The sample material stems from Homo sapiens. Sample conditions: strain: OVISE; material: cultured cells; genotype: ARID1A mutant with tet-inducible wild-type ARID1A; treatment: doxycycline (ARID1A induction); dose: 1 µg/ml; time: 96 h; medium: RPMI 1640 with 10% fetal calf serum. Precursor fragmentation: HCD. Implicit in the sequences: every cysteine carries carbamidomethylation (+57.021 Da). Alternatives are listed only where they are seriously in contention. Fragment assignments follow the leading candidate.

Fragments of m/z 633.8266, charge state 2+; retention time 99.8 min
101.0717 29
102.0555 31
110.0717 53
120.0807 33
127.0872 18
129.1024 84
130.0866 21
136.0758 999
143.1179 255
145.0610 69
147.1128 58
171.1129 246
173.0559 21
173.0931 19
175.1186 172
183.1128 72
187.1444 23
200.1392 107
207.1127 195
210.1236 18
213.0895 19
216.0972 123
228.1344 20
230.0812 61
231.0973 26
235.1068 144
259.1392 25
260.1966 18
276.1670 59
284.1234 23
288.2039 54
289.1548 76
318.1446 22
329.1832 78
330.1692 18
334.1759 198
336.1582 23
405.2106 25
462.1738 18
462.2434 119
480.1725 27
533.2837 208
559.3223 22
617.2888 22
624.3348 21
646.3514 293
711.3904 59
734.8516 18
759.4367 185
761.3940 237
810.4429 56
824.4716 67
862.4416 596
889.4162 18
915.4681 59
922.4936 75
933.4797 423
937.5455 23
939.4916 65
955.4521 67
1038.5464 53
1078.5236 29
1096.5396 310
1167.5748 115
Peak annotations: 102.06 = immonium E, 136.08 = immonium Y, 143.12 = a2, 171.11 = b2, 173.09 = AT internal, 175.12 = y1, 207.11 = AY-CO internal, 231.10 = TE internal, 235.11 = AY internal, 259.14 = y2-NH3, 276.17 = y2, 318.14 = YAT-H2O internal, 334.18 = b3, 336.16 = YAT internal, 405.21 = b4, 462.24 = y3, 533.28 = y4, 617.29 = b6-H2O, 761.39 = y6, 862.44 = y7, 915.47 = y8-H2O, 933.48 = y8, 1078.52 = y9-H2O, 1096.54 = y9, 1167.57 = y10
Interpretation: VAYATEVAWTR
Estimated confidence: firm
Mods: none
Molecular formula: C58H87N15O17
Intensity explained: 68%
Cleavages seen: 9 of 10